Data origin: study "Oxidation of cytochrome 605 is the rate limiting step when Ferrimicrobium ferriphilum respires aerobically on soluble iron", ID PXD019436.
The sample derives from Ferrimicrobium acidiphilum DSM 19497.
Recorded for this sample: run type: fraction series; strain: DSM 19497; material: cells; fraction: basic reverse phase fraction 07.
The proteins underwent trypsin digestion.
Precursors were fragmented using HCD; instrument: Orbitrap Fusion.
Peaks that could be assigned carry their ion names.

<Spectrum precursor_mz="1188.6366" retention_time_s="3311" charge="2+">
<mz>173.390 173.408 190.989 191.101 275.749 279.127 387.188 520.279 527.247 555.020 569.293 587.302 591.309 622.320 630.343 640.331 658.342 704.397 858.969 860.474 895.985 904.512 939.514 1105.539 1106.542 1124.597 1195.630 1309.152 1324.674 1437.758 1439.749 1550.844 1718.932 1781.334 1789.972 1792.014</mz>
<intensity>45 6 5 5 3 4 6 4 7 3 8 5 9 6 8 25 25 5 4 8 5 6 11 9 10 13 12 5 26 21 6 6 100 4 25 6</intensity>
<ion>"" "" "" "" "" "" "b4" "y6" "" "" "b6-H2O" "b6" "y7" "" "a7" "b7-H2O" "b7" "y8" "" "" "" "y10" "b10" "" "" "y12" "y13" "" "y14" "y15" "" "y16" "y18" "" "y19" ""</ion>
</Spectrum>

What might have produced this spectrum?
TGLDSLAPALIEAGYSLIASGGTAK (firm)

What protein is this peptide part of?
Bifunctional purine biosynthesis protein PurH (purH, A0A0D8FSY9), residues 11 to 35.